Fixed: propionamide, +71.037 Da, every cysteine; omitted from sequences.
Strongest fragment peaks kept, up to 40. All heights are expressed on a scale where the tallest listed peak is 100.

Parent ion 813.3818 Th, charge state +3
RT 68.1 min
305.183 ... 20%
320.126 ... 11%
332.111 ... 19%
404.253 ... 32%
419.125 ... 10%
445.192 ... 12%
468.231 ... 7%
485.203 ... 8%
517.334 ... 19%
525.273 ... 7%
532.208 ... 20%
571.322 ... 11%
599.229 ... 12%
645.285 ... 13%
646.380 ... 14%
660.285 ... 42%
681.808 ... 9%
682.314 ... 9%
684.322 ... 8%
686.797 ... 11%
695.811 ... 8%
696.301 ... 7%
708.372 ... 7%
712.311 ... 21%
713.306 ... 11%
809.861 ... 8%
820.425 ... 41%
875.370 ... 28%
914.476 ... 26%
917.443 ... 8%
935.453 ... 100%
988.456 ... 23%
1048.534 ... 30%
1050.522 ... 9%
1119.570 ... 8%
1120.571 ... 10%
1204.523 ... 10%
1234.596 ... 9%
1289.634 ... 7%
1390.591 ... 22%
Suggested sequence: TEGCHIYLSEDALDCEIVSAK - secure, 99%
Monoisotopic mass: 2437.1141 Da; Mass error: +3.9 ppm; Share of listed intensity explained: 80%; From protein: Adenylyl cyclase-associated protein 2 (CAP2, P40123); Position in protein: 416-436; Species: Homo sapiens
Fragment matches:
y3: 305.183
y4: 404.253
y5: 517.334
y6: 646.380
y7: 820.425
y8: 935.453
y8++: 468.231
y9: 1048.534
y10: 1119.570
y11: 1234.596
y12++: 682.314
b5: 599.229
b6: 712.311
b7: 875.370
b8: 988.456
b10: 1204.523
b11++: 660.285
b12: 1390.591
b12++: 695.811
b14++: 809.861
y8-H2O: 917.443
b12-H2O++: 686.797
internal SED: 332.111
internal DCE: 419.125
internal LSED: 445.192
internal LDCE: 532.208
y10 13C: 1120.571

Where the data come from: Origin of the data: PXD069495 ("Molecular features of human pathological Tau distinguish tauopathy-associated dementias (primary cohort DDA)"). Species sampled: Homo sapiens. The sample: material: cerebral cortex; clinical group: chronic traumatic encephalopathy; extract: sarkosyl-insoluble fraction. Protease: trypsin. Measured on timsTOF Pro.